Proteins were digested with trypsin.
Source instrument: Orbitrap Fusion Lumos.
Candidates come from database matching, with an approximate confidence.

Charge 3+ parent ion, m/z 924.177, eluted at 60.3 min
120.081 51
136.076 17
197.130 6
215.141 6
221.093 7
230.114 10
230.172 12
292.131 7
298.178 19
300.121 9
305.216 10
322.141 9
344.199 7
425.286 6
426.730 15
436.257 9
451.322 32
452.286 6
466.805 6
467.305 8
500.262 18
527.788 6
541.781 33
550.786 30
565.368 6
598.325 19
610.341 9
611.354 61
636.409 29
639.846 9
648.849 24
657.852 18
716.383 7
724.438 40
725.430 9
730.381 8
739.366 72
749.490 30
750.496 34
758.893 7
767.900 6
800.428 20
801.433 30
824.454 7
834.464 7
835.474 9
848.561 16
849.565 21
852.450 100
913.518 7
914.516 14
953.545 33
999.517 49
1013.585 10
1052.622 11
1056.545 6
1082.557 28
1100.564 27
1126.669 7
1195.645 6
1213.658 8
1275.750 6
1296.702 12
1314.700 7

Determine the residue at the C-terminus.
Lysine, K.

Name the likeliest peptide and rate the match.
[TMTpro]-MSSELFTLTYGALVTQLC[Carbamidomethyl]K[TMTpro] (99%)

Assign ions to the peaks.
- y1, 451.322
- y2, 611.354
- y3, 724.438
- y5, 953.545
- y6, 1052.622
- b1, 436.257
- b4, 739.366
- b5, 852.450
- b6, 999.517
- b7, 1100.564
- b8, 1213.658
- b9, 1314.700
- y4-17, 835.474
- y9-18, 1275.750
- b7-18, 1082.557
- b8-18, 1195.645
- b9-18, 1296.702
- a5, 824.454
- int. TL-18, 197.130
- int. TL, 215.141
- int. YG, 221.093
- int. TQ, 230.114
- int. YGA, 292.131
- int. TYG, 322.141
- imm F, 120.081
- imm Y, 136.076
- cleaved tag, 305.216

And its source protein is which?
Trafficking protein particle complex subunit 3 (Trappc3, O55013), residues 14 to 32.

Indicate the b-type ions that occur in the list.
b1, b4, b5, b6, b7, b8 and b9.

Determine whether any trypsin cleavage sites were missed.
It has none.